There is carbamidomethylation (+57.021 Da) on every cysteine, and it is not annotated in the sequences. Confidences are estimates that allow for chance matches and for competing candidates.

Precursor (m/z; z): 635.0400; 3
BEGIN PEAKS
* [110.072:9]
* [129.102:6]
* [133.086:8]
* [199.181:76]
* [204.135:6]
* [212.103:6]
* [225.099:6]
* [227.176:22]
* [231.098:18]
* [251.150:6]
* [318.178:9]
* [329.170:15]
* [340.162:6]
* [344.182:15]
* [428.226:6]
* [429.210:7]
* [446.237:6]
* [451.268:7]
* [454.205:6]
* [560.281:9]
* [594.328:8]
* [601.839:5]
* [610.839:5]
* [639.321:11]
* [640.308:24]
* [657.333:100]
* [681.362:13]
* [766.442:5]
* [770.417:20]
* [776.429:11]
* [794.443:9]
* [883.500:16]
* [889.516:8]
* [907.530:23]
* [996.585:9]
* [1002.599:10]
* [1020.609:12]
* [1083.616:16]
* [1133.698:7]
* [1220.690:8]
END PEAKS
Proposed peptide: IITEIIHSILLPNQNGK
Match probability: 99%
Elemental formula: C86H147N23O25; Calculated monoisotopic mass: 1902.0938 Da; Error: +2.3 ppm; Intensity explained: 87%; Bonds covered: 11 of 16; Residues whose order the peaks leave open: T3-I6, G16-K17
What each peak is: y6 (657.33), a2 (199.18), y6-NH3 (640.31), b8 (907.53), b2 (227.18), y7 (770.42), internal TE (231.10), y10 (1083.62), y8 (883.50), y6^2+ (329.17), internal ITE (344.18), b9 (1020.61), b9-H2O (1002.60), y5 (560.28), y3 (318.18), immonium H (110.07), y9 (996.59), b8-H2O (889.52), y4-NH3 (429.21), internal IIHS (451.27), b10 (1133.70), y1-H2O (129.10), internal HS (225.10), internal PNQN (454.21), internal IH (251.15), internal PNQ (340.16), y4-H2O (428.23), y2 (204.14), y4 (446.24), internal PN (212.10), y11-H2O^2+ (601.84), y11^2+ (610.84)

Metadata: The sample originates from Homo sapiens. Fragmented by HCD.